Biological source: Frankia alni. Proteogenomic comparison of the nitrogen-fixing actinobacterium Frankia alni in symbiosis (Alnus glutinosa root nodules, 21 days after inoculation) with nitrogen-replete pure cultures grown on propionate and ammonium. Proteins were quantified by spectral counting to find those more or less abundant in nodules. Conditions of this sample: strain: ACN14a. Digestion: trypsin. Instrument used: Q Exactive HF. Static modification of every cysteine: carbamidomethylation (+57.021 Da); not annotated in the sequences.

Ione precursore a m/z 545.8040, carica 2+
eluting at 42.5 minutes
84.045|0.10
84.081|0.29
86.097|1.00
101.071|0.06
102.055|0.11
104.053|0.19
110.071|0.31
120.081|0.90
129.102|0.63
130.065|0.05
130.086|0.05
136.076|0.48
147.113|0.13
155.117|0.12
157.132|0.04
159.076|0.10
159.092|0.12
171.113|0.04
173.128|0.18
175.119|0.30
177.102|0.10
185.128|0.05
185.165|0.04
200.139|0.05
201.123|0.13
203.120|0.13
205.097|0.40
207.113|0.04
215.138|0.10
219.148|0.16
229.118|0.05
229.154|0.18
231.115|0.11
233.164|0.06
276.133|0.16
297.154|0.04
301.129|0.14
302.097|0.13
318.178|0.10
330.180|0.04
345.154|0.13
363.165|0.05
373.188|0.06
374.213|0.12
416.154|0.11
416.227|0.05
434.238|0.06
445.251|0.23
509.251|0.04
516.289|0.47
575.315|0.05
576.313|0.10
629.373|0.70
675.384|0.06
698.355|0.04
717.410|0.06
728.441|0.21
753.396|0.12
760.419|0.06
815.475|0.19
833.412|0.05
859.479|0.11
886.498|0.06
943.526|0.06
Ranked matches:
1) FGASVLAAAAGR - 0.99
Chemical formula: C48H79N15O14
Calculated monoisotopic mass: 1089.5931 Da
Precursor error: +0.3 ppm
Explained intensity: 51%
Bond coverage: 10 of 11
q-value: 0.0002
Protein: Arginine--tRNA ligase (argS, Q0RD93)
Position in protein: 176-187
Taxon: Frankia alni
Order not shown by the fragments: none
Matched peaks:
84.045|0.10 unassigned
84.081|0.29 unassigned
86.097|1.00 imm(L/I)
101.071|0.06 unassigned
102.055|0.11 unassigned
104.053|0.19 unassigned
110.071|0.31 unassigned
120.081|0.90 imm(F)
129.102|0.63 unassigned
130.065|0.05 unassigned
130.086|0.05 unassigned
136.076|0.48 unassigned
147.113|0.13 unassigned
155.117|0.12 unassigned
157.132|0.04 int(LA-CO)
159.076|0.10 int(AS)
159.092|0.12 unassigned
171.113|0.04 unassigned
173.128|0.18 unassigned
175.119|0.30 y1
177.102|0.10 a2
185.128|0.05 int(LA)
185.165|0.04 unassigned
200.139|0.05 unassigned
201.123|0.13 unassigned
203.120|0.13 unassigned
205.097|0.40 b2
207.113|0.04 unassigned
215.138|0.10 unassigned
219.148|0.16 unassigned
229.118|0.05 unassigned
229.154|0.18 unassigned
231.115|0.11 unassigned
233.164|0.06 unassigned
276.133|0.16 b3
297.154|0.04 unassigned
301.129|0.14 unassigned
302.097|0.13 unassigned
318.178|0.10 unassigned
330.180|0.04 unassigned
345.154|0.13 b4-H2O
363.165|0.05 b4
373.188|0.06 unassigned
374.213|0.12 y4
416.154|0.11 unassigned
416.227|0.05 unassigned
434.238|0.06 unassigned
445.251|0.23 y5
509.251|0.04 unassigned
516.289|0.47 y6
575.315|0.05 b6
576.313|0.10 unassigned
629.373|0.70 y7
675.384|0.06 unassigned
698.355|0.04 unassigned
717.410|0.06 unassigned
728.441|0.21 y8
753.396|0.12 unassigned
760.419|0.06 unassigned
815.475|0.19 y9
833.412|0.05 unassigned
859.479|0.11 b10
886.498|0.06 y10
943.526|0.06 y11